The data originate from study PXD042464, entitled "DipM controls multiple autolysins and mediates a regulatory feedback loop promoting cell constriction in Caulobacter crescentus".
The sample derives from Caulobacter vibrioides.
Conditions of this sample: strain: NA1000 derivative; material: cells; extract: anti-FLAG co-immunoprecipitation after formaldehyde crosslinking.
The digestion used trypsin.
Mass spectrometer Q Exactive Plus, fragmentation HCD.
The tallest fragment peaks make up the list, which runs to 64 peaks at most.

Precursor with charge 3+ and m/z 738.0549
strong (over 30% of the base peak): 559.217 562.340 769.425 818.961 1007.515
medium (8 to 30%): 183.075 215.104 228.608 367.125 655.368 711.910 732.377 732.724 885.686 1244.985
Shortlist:
- QADNFVDLADLGNIIGRPQR 90%
PTMs: none
Molecular formula: C95H154N30O31
Monoisotopic mass: 2211.1396 Da
Precursor mass error: +1.5 ppm
Bonds covered: 5 of 19
Protein's organism: Caulobacter vibrioides
Measured neutral mass: 2211.143 Da
Order taken from the database: Q1-F5, A9-D10, L11-R20
Fragment annotation:
m/z 562.34: y10^2
m/z 655.37: y12^2
m/z 711.91: y13^2
m/z 769.43: y14^2
m/z 818.96: y15^2
m/z 183.08: b2-NH3
m/z 559.22: b5-NH3
m/z 732.38: parent-NH3^3
m/z 215.10: VD internal